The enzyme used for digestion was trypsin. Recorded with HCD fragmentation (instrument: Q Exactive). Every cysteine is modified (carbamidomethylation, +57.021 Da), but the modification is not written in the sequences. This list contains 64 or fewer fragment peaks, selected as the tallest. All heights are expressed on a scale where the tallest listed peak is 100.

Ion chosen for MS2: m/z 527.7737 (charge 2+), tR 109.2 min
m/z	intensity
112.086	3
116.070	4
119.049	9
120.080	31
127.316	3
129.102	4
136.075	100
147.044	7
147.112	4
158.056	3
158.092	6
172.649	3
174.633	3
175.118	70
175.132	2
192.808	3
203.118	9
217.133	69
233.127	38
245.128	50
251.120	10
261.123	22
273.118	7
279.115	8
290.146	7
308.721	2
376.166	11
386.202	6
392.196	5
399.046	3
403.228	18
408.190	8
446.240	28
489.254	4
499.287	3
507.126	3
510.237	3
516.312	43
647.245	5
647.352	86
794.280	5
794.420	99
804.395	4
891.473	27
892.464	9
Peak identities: 175.118 y1 +R, 290.146 y2 +D, 403.228 y3 +L, 516.312 y4 +L, 647.352 y5 +M, 794.420 y6 +F, 891.473 y7 +P, 446.240 y7 2+, 261.123 b2 +YP, 408.190 b3 +F, 158.092 y1-NH3, 273.118 y2-NH3, 386.202 y3-NH3, 499.287 y4-NH3, 233.127 a2, 217.133 int. PF-CO, 245.128 int. PF, 251.120 int. FM-CO, 279.115 int. FM, 376.166 int. PFM, 392.196 int. FML, 489.254 int. PFML, 112.086 imm. R-NH3, 120.080 imm. F, 136.075 imm. Y
Match: YPFMLLDR (99%)
Mods: none
Calculated monoisotopic mass: 1053.5317 Da
Explained intensity: 90%
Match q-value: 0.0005
Precursor neutral mass: 1053.533 Da